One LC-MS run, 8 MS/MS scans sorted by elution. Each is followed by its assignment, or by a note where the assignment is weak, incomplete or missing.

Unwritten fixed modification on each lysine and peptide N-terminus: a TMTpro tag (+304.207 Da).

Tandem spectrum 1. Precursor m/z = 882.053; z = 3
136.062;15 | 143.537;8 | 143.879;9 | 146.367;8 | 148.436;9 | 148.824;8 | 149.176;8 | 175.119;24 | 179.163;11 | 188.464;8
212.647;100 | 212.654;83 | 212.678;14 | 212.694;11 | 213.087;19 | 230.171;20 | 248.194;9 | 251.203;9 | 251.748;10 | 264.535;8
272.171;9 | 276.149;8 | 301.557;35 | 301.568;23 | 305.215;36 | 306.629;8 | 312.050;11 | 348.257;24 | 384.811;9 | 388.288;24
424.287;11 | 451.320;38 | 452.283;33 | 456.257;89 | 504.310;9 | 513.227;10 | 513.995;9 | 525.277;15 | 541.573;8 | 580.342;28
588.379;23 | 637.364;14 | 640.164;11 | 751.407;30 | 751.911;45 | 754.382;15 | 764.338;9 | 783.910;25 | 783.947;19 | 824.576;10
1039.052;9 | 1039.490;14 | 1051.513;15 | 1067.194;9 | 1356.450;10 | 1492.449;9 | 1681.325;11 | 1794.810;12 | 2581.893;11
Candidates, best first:
* FQGNANDPDQNGNNTQS[Phospho]PPSR at M+2, low, 45%
* FQGNANDPDQN[Deamidated]GNNT[Phospho]QSPPSR at M+1, low, 40%
Ions assigned (top candidate):
136.062;15 (?) | 143.537;8 (?) | 143.879;9 (?) | 146.367;8 (?) | 148.436;9 (?) | 148.824;8 (?) | 149.176;8 (?) | 175.119;24 (y1) | 179.163;11 (?) | 188.464;8 (?)
212.647;100 (?) | 212.654;83 (?) | 212.678;14 (?) | 212.694;11 (?) | 213.087;19 (?) | 230.171;20 (?) | 248.194;9 (?) | 251.203;9 (?) | 251.748;10 (?) | 264.535;8 (?)
272.171;9 (?) | 276.149;8 (?) | 301.557;35 (?) | 301.568;23 (?) | 305.215;36 (cleaved tag) | 306.629;8 (?) | 312.050;11 (?) | 348.257;24 (?) | 384.811;9 (?) | 388.288;24 (?)
424.287;11 (a1) | 451.320;38 (?) | 452.283;33 (b1) | 456.257;89 (y4) | 504.310;9 (?) | 513.227;10 (?) | 513.995;9 (?) | 525.277;15 (y5-H3PO4) | 541.573;8 (?) | 580.342;28 (b2)
588.379;23 (?) | 637.364;14 (b3) | 640.164;11 (?) | 751.407;30 (b4) | 751.911;45 (?) | 754.382;15 (y7-H3PO4) | 764.338;9 (?) | 783.910;25 (?) | 783.947;19 (?) | 824.576;10 (?)
1039.052;9 (?) | 1039.490;14 (y10-H3PO4) | 1051.513;15 (b7) | 1067.194;9 (?) | 1356.450;10 (?) | 1492.449;9 (?) | 1681.325;11 (?) | 1794.810;12 (?) | 2581.893;11 (?)

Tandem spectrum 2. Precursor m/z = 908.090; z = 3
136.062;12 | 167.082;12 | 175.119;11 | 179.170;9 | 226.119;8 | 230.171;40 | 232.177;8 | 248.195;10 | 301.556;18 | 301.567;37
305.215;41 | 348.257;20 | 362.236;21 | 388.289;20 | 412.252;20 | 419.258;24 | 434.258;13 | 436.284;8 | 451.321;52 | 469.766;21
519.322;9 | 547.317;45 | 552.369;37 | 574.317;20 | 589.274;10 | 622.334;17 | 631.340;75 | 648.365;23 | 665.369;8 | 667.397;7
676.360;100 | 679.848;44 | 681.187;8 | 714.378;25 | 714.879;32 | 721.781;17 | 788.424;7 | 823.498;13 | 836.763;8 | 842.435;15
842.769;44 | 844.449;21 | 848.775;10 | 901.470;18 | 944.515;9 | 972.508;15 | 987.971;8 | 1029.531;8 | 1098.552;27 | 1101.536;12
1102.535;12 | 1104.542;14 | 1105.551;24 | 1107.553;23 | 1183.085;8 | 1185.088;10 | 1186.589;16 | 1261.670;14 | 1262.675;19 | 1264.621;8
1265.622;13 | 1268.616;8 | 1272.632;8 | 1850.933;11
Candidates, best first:
* GGQEPAGAGS[Phospho]PS[Phospho]PPEDRN[Deamidated]TK at M+1, fairly high, 90%
Ions assigned:
136.062;12 (?) | 167.082;12 (?) | 175.119;11 (?) | 179.170;9 (?) | 226.119;8 (PAG internal) | 230.171;40 (?) | 232.177;8 (?) | 248.195;10 (?) | 301.556;18 (?) | 301.567;37 (?)
305.215;41 (cleaved tag) | 348.257;20 (?) | 362.236;21 (b1) | 388.289;20 (?) | 412.252;20 (y4++) | 419.258;24 (b2) | 434.258;13 (?) | 436.284;8 (?) | 451.321;52 (y1) | 469.766;21 (y5++)
519.322;9 (a3) | 547.317;45 (b3) | 552.369;37 (y2) | 574.317;20 (?) | 589.274;10 (?) | 622.334;17 (y8-H2O++) | 631.340;75 (y8++) | 648.365;23 (a4) | 665.369;8 (?) | 667.397;7 (y3)
676.360;100 (b4) | 679.848;44 (?) | 681.187;8 (?) | 714.378;25 (y10-H3PO4++) | 714.879;32 (y10-H3PO4++ isotope) | 721.781;17 (?) | 788.424;7 (?) | 823.498;13 (y4) | 836.763;8 (?) | 842.435;15 (?)
842.769;44 (?) | 844.449;21 (b6) | 848.775;10 (?) | 901.470;18 (b7) | 944.515;9 (a8) | 972.508;15 (b8) | 987.971;8 (?) | 1029.531;8 (b9) | 1098.552;27 (b10-H3PO4) | 1101.536;12 (?)
1102.535;12 (?) | 1104.542;14 (?) | 1105.551;24 (?) | 1107.553;23 (?) | 1183.085;8 (?) | 1185.088;10 (?) | 1186.589;16 (?) | 1261.670;14 (y8) | 1262.675;19 (y8 isotope) | 1264.621;8 (?)
1265.622;13 (?) | 1268.616;8 (?) | 1272.632;8 (?) | 1850.933;11 (?)

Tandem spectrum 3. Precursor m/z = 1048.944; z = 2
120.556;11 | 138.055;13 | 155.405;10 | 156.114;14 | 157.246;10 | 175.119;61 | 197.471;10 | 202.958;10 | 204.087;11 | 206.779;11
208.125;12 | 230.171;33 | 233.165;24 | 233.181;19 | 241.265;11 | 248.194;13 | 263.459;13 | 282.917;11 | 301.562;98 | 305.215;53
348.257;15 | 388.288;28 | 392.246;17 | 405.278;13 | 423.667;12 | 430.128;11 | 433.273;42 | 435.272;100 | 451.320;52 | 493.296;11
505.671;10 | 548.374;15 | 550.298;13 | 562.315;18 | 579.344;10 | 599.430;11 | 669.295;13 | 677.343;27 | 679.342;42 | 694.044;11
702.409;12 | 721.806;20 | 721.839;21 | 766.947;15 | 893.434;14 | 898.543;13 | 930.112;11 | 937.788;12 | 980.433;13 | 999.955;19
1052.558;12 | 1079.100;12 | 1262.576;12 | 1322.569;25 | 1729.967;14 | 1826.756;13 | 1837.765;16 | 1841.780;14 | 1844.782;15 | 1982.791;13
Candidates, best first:
* QEDS[Phospho]QGSGEDEDFIR at M+1, low, 55%
* QEDSQGS[Phospho]GEDEDFIR at M+1, low, 40%
The site of the modification is ambiguous.
Ions assigned (top candidate):
120.556;11 (?) | 138.055;13 (?) | 155.405;10 (?) | 156.114;14 (?) | 157.246;10 (?) | 175.119;61 (y1) | 197.471;10 (?) | 202.958;10 (?) | 204.087;11 (?) | 206.779;11 (?)
208.125;12 (?) | 230.171;33 (?) | 233.165;24 (?) | 233.181;19 (?) | 241.265;11 (?) | 248.194;13 (?) | 263.459;13 (?) | 282.917;11 (?) | 301.562;98 (?) | 305.215;53 (cleaved tag)
348.257;15 (?) | 388.288;28 (?) | 392.246;17 (?) | 405.278;13 (a1) | 423.667;12 (?) | 430.128;11 (?) | 433.273;42 (b1) | 435.272;100 (y3) | 451.320;52 (?) | 493.296;11 (?)
505.671;10 (?) | 548.374;15 (?) | 550.298;13 (y4) | 562.315;18 (b2) | 579.344;10 (?) | 599.430;11 (?) | 669.295;13 (?) | 677.343;27 (b3) | 679.342;42 (y5) | 694.044;11 (?)
702.409;12 (?) | 721.806;20 (?) | 721.839;21 (?) | 766.947;15 (?) | 893.434;14 (?) | 898.543;13 (?) | 930.112;11 (?) | 937.788;12 (?) | 980.433;13 (y8) | 999.955;19 (?)
1052.558;12 (?) | 1079.100;12 (?) | 1262.576;12 (?) | 1322.569;25 (?) | 1729.967;14 (?) | 1826.756;13 (?) | 1837.765;16 (?) | 1841.780;14 (?) | 1844.782;15 (?) | 1982.791;13 (?)

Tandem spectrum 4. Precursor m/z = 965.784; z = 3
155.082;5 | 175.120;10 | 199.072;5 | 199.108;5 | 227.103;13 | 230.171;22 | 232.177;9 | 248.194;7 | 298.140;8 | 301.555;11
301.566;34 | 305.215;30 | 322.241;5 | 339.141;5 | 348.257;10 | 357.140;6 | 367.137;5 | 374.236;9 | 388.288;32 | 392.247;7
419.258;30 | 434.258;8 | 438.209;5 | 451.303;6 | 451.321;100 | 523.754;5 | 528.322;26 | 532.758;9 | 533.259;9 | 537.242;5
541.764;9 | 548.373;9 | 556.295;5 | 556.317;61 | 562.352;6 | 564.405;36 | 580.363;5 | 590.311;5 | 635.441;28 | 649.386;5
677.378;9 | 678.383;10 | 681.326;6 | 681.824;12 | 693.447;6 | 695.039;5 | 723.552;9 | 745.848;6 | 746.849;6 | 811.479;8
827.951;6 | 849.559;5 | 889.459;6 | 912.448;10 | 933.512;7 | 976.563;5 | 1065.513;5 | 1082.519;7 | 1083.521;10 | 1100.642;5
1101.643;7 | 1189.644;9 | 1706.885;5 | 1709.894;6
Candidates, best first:
* NHPGSDTS[Phospho]PEAEAS[Phospho]SGGGGVALK at M+2, very low, 35%
* NHPGSDTS[Phospho]PEAEASS[Phospho]GGGGVALK at M+2, very low, 30%
* NHPGSDT[Phospho]SPEAEAS[Phospho]SGGGGVALK at M+2, very low, 10%
* NHPGSDT[Phospho]SPEAEASS[Phospho]GGGGVALK at M+2, very low, 10%
The site of the modification is ambiguous.
Ions assigned (top candidate):
155.082;5 (?) | 175.120;10 (?) | 199.072;5 (?) | 199.108;5 (?) | 227.103;13 (?) | 230.171;22 (?) | 232.177;9 (?) | 248.194;7 (?) | 298.140;8 (PEA internal) | 301.555;11 (?)
301.566;34 (?) | 305.215;30 (cleaved tag) | 322.241;5 (?) | 339.141;5 (?) | 348.257;10 (?) | 357.140;6 (PGSD internal) | 367.137;5 (?) | 374.236;9 (?) | 388.288;32 (?) | 392.247;7 (?)
419.258;30 (b1) | 434.258;8 (?) | 438.209;5 (?) | 451.303;6 (?) | 451.321;100 (y1) | 523.754;5 (?) | 528.322;26 (a2) | 532.758;9 (?) | 533.259;9 (?) | 537.242;5 (?)
541.764;9 (b8-H3PO4++) | 548.373;9 (?) | 556.295;5 (?) | 556.317;61 (b2) | 562.352;6 (?) | 564.405;36 (y2) | 580.363;5 (?) | 590.311;5 (?) | 635.441;28 (y3) | 649.386;5 (?)
677.378;9 (?) | 678.383;10 (?) | 681.326;6 (?) | 681.824;12 (?) | 693.447;6 (?) | 695.039;5 (?) | 723.552;9 (?) | 745.848;6 (?) | 746.849;6 (?) | 811.479;8 (?)
827.951;6 (?) | 849.559;5 (?) | 889.459;6 (?) | 912.448;10 (b6) | 933.512;7 (?) | 976.563;5 (?) | 1065.513;5 (?) | 1082.519;7 (b8-H3PO4) | 1083.521;10 (b8-H3PO4 isotope) | 1100.642;5 (?)
1101.643;7 (?) | 1189.644;9 (?) | 1706.885;5 (?) | 1709.894;6 (?)

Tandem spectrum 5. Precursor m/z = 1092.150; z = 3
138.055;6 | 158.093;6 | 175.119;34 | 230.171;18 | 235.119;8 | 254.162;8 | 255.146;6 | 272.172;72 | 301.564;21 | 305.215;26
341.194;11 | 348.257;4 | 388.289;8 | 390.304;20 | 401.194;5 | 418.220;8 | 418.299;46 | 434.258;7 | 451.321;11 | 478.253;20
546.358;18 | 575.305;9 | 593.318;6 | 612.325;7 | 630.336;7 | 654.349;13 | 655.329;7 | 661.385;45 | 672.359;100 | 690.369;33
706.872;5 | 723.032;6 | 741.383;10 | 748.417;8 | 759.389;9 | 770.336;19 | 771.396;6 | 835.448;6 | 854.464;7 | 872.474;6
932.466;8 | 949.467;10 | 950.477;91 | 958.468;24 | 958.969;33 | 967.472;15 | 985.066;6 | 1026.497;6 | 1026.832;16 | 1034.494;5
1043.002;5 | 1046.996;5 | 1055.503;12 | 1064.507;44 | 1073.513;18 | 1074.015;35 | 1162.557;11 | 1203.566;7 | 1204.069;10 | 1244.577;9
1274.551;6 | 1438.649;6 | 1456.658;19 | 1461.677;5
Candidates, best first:
* LQDSSDPDTGSEEEVS[Phospho]SRLSPPHS[Phospho]PR at M+1, very low, 25%
* LQDSSDPDTGS[Phospho]EEEVSSRLSPPHS[Phospho]PR at M+1, very low, 25%
* LQDSSDPDTGSEEEVSS[Phospho]RLSPPHS[Phospho]PR at M+1, very low, 25%
* LQDSSDPDT[Phospho]GSEEEVSSRLSPPHS[Phospho]PR at M+1, very low, 20%
The site of the modification is ambiguous.
Ions assigned (top candidate):
138.055;6 (?) | 158.093;6 (y1-NH3) | 175.119;34 (y1) | 230.171;18 (?) | 235.119;8 (PH internal) | 254.162;8 (y2-H2O) | 255.146;6 (y2-NH3) | 272.172;72 (y2) | 301.564;21 (?) | 305.215;26 (cleaved tag)
341.194;11 (y3-H3PO4) | 348.257;4 (?) | 388.289;8 (?) | 390.304;20 (a1) | 401.194;5 (?) | 418.220;8 (?) | 418.299;46 (b1) | 434.258;7 (?) | 451.321;11 (?) | 478.253;20 (y4-H3PO4)
546.358;18 (b2) | 575.305;9 (y5-H3PO4) | 593.318;6 (?) | 612.325;7 (?) | 630.336;7 (?) | 654.349;13 (?) | 655.329;7 (?) | 661.385;45 (b3) | 672.359;100 (y6-H3PO4) | 690.369;33 (?)
706.872;5 (?) | 723.032;6 (?) | 741.383;10 (?) | 748.417;8 (b4) | 759.389;9 (y7-H3PO4) | 770.336;19 (y6) | 771.396;6 (?) | 835.448;6 (b5) | 854.464;7 (?) | 872.474;6 (y8-H3PO4)
932.466;8 (b6-H2O) | 949.467;10 (?) | 950.477;91 (b6) | 958.468;24 (?) | 958.969;33 (?) | 967.472;15 (?) | 985.066;6 (?) | 1026.497;6 (?) | 1026.832;16 (?) | 1034.494;5 (?)
1043.002;5 (?) | 1046.996;5 (?) | 1055.503;12 (?) | 1064.507;44 (?) | 1073.513;18 (?) | 1074.015;35 (?) | 1162.557;11 (b8) | 1203.566;7 (b20-H3PO4++) | 1204.069;10 (b20-H3PO4++ isotope) | 1244.577;9 (?)
1274.551;6 (?) | 1438.649;6 (?) | 1456.658;19 (?) | 1461.677;5 (?)

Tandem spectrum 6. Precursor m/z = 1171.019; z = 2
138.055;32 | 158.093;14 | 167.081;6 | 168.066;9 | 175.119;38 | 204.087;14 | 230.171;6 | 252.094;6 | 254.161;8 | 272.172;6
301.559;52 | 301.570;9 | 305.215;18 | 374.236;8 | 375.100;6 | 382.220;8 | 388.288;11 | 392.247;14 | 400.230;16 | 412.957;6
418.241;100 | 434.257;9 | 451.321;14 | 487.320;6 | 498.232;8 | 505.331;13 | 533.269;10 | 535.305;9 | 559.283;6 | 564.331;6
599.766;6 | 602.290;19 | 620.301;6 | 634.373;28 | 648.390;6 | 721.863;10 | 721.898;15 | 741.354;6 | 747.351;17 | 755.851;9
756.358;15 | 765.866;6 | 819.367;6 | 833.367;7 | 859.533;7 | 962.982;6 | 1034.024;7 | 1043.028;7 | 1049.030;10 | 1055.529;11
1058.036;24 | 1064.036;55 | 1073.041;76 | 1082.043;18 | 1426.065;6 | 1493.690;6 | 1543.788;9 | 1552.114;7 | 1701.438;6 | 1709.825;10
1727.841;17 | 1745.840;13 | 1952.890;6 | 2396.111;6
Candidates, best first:
* SLEPRPWS[Phospho]STDS[Phospho]DGSVR at M+1, very low, 20%
* SLEPRPWSS[Phospho]TDS[Phospho]DGSVR at M+1, very low, 20%
* SLEPRPWSST[Phospho]DS[Phospho]DGSVR at M+1, very low, 15%
* SLEPRPWS[Phospho]S[Phospho]TDSDGSVR at M+1, very low, 10%
The site of the modification is ambiguous.
Ions assigned (top candidate):
138.055;32 (?) | 158.093;14 (y1-NH3) | 167.081;6 (?) | 168.066;9 (?) | 175.119;38 (y1) | 204.087;14 (?) | 230.171;6 (?) | 252.094;6 (?) | 254.161;8 (?) | 272.172;6 (?)
301.559;52 (?) | 301.570;9 (?) | 305.215;18 (cleaved tag) | 374.236;8 (?) | 375.100;6 (?) | 382.220;8 (?) | 388.288;11 (?) | 392.247;14 (b1) | 400.230;16 (y4-H2O) | 412.957;6 (?)
418.241;100 (y4) | 434.257;9 (?) | 451.321;14 (?) | 487.320;6 (b2-H2O) | 498.232;8 (?) | 505.331;13 (b2) | 533.269;10 (y5) | 535.305;9 (?) | 559.283;6 (?) | 564.331;6 (?)
599.766;6 (?) | 602.290;19 (y6-H3PO4) | 620.301;6 (?) | 634.373;28 (b3) | 648.390;6 (?) | 721.863;10 (?) | 721.898;15 (?) | 741.354;6 (?) | 747.351;17 (?) | 755.851;9 (?)
756.358;15 (?) | 765.866;6 (?) | 819.367;6 (?) | 833.367;7 (?) | 859.533;7 (?) | 962.982;6 (?) | 1034.024;7 (?) | 1043.028;7 (?) | 1049.030;10 (?) | 1055.529;11 (?)
1058.036;24 (?) | 1064.036;55 (?) | 1073.041;76 (?) | 1082.043;18 (?) | 1426.065;6 (?) | 1493.690;6 (?) | 1543.788;9 (?) | 1552.114;7 (?) | 1701.438;6 (?) | 1709.825;10 (?)
1727.841;17 (?) | 1745.840;13 (?) | 1952.890;6 (?) | 2396.111;6 (?)

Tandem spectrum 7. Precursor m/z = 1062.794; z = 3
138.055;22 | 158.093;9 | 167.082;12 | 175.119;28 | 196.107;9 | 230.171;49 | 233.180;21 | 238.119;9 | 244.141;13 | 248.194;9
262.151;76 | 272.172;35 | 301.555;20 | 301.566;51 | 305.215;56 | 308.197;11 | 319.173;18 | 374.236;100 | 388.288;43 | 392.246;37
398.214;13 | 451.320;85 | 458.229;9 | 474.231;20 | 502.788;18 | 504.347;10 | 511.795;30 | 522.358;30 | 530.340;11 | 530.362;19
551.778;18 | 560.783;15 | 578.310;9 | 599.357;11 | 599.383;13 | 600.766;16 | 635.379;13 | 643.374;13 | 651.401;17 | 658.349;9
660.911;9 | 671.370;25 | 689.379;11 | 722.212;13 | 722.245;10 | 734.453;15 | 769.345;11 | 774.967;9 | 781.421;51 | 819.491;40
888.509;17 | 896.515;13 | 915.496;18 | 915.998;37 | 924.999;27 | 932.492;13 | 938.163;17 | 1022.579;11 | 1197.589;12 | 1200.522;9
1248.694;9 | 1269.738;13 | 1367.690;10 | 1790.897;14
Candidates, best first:
* S[Phospho]RS[Phospho]RS[Phospho]PT[Phospho]PPSAAGLGSNSAPPIPDSR, medium, 70%
* SRS[Phospho]RS[Phospho]PT[Phospho]PPS[Phospho]AAGLGSNSAPPIPDSR, very low, 10%
The site of the modification is ambiguous.
Ions assigned (top candidate):
138.055;22 (?) | 158.093;9 (y1-NH3) | 167.082;12 (?) | 175.119;28 (y1) | 196.107;9 (?) | 230.171;49 (?) | 233.180;21 (?) | 238.119;9 (?) | 244.141;13 (y2-H2O) | 248.194;9 (?)
262.151;76 (y2) | 272.172;35 (?) | 301.555;20 (?) | 301.566;51 (?) | 305.215;56 (cleaved tag) | 308.197;11 (?) | 319.173;18 (?) | 374.236;100 (?) | 388.288;43 (?) | 392.246;37 (?)
398.214;13 (?) | 451.320;85 (?) | 458.229;9 (?) | 474.231;20 (y4) | 502.788;18 (?) | 504.347;10 (?) | 511.795;30 (?) | 522.358;30 (?) | 530.340;11 (b2-H3PO4) | 530.362;19 (?)
551.778;18 (?) | 560.783;15 (?) | 578.310;9 (?) | 599.357;11 (?) | 599.383;13 (?) | 600.766;16 (?) | 635.379;13 (?) | 643.374;13 (?) | 651.401;17 (?) | 658.349;9 (?)
660.911;9 (?) | 671.370;25 (?) | 689.379;11 (?) | 722.212;13 (?) | 722.245;10 (?) | 734.453;15 (?) | 769.345;11 (?) | 774.967;9 (?) | 781.421;51 (y7) | 819.491;40 (?)
888.509;17 (?) | 896.515;13 (?) | 915.496;18 (?) | 915.998;37 (?) | 924.999;27 (?) | 932.492;13 (?) | 938.163;17 (?) | 1022.579;11 (?) | 1197.589;12 (y12) | 1200.522;9 (?)
1248.694;9 (?) | 1269.738;13 (?) | 1367.690;10 (y14) | 1790.897;14 (y19)

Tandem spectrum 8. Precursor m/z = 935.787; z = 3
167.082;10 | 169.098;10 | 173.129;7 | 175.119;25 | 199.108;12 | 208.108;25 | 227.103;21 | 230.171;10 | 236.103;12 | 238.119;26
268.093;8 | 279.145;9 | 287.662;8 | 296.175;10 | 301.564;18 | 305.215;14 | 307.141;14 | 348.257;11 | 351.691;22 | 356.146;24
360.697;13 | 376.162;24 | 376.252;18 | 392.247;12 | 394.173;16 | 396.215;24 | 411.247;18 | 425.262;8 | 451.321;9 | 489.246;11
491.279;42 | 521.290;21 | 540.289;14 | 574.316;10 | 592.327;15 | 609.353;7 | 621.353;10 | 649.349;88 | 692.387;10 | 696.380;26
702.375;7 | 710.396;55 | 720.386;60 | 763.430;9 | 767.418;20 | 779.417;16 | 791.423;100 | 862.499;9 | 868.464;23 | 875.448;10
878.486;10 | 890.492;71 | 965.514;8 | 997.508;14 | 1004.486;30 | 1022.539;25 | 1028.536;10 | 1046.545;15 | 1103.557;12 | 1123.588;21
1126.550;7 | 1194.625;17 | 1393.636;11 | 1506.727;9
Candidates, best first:
* ADTQAVSS[Phospho]PASLATGSVS[Phospho]PSTHLR at M+1, medium, 65%
* ADTQAVS[Phospho]SPASLATGSVS[Phospho]PSTHLR at M+1, very low, 15%
* ADTQAVSSPAS[Phospho]LATGSVS[Phospho]PSTHLR at M+1, very low, 10%
The site of the modification is ambiguous.
Ions assigned (top candidate):
167.082;10 (?) | 169.098;10 (PA internal) | 173.129;7 (?) | 175.119;25 (y1) | 199.108;12 (?) | 208.108;25 (?) | 227.103;21 (?) | 230.171;10 (?) | 236.103;12 (?) | 238.119;26 (?)
268.093;8 (?) | 279.145;9 (?) | 287.662;8 (?) | 296.175;10 (?) | 301.564;18 (?) | 305.215;14 (cleaved tag) | 307.141;14 (?) | 348.257;11 (a1) | 351.691;22 (?) | 356.146;24 (?)
360.697;13 (?) | 376.162;24 (?) | 376.252;18 (b1) | 392.247;12 (?) | 394.173;16 (?) | 396.215;24 (?) | 411.247;18 (?) | 425.262;8 (y3) | 451.321;9 (?) | 489.246;11 (?)
491.279;42 (b2) | 521.290;21 (?) | 540.289;14 (?) | 574.316;10 (b3-H2O) | 592.327;15 (b3) | 609.353;7 (?) | 621.353;10 (?) | 649.349;88 (?) | 692.387;10 (y6-H2O) | 696.380;26 (?)
702.375;7 (b4-H2O) | 710.396;55 (y6) | 720.386;60 (b4) | 763.430;9 (a5) | 767.418;20 (?) | 779.417;16 (y7-H3PO4) | 791.423;100 (b5) | 862.499;9 (a6) | 868.464;23 (?) | 875.448;10 (?)
878.486;10 (y8-H3PO4) | 890.492;71 (b6) | 965.514;8 (y9-H3PO4) | 997.508;14 (?) | 1004.486;30 (?) | 1022.539;25 (y10-H3PO4) | 1028.536;10 (?) | 1046.545;15 (b8-H3PO4) | 1103.557;12 (?) | 1123.588;21 (y11-H3PO4)
1126.550;7 (?) | 1194.625;17 (y12-H3PO4) | 1393.636;11 (?) | 1506.727;9 (?)

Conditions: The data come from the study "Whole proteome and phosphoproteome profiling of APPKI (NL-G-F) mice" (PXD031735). The sample material stems from Mus musculus. Digestion was done with trypsin. Recorded with HCD fragmentation (instrument: Q Exactive HF).